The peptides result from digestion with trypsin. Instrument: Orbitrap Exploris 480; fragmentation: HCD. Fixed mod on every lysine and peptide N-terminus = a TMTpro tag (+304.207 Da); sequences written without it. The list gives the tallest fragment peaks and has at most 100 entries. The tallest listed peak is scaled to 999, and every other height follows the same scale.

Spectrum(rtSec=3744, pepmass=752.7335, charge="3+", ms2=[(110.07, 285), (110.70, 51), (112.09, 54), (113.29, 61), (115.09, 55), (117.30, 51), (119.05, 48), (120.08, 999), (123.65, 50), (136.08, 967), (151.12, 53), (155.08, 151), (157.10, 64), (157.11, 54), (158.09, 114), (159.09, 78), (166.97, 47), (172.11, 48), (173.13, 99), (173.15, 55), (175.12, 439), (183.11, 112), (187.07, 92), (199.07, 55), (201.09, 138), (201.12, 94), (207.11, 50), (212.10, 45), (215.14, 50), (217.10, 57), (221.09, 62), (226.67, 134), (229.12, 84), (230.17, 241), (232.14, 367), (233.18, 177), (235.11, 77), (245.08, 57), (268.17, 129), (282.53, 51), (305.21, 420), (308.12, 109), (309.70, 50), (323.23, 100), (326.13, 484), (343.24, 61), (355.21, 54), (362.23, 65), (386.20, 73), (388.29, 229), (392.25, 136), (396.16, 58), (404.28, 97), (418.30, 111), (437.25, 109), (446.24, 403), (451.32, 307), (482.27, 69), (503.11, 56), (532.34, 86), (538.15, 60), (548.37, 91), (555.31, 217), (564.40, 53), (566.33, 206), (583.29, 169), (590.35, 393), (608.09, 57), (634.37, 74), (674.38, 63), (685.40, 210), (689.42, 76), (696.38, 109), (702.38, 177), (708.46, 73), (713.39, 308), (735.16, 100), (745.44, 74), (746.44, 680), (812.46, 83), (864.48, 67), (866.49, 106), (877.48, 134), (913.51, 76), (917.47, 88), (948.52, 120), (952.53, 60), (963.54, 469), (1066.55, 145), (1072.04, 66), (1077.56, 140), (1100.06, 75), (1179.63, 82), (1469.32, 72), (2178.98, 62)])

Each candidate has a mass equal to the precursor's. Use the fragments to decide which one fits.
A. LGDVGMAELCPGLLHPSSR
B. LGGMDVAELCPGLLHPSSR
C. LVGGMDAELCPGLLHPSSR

Selected: A, LGDVGMAELCPGLLHPSSR.

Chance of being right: 99%
Identified fragments:
- immonium H, 110.07
- immonium R-NH3, 112.09
- y1-H2O, 157.11
- y1-NH3, 158.09
- y1, 175.12
- int. PGL, 268.17
- cleaved tag, 305.21
- b1, 418.30
- y4, 446.24
- y9^2, 482.27
- y5, 583.29
- b3, 590.35
- b4, 689.42
- y6, 696.38
- b5, 746.44
- y8, 866.49
- b6, 877.48
- b7, 948.52
- y9, 963.54
- y10, 1066.55
- b8, 1077.56
- y11, 1179.63